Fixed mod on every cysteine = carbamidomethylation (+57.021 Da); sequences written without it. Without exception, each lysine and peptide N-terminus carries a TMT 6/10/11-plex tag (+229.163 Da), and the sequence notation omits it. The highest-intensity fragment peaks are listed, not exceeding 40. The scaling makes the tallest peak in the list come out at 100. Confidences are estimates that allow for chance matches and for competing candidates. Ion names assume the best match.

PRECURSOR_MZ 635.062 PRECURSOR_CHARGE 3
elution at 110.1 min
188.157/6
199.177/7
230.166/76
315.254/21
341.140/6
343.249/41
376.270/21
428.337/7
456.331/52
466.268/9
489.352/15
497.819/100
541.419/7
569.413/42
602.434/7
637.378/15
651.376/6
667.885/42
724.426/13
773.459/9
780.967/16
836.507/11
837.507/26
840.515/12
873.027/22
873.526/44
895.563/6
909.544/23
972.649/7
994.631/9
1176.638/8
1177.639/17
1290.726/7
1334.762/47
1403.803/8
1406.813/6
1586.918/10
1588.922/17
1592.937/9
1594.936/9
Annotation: nothing assigned
Interpretation: unassigned

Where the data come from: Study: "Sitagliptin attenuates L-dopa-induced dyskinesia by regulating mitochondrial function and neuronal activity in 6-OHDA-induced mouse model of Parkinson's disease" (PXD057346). Derived from Mus musculus. Experimental condition: run type: fraction series; material: striatum; mixed conditions: vehicle + L-dopa and sitagliptin + L-dopa; fraction: fraction 03. Peptides were generated by digestion with trypsin. Fragmentation by HCD; spectra measured on Orbitrap Exploris 240.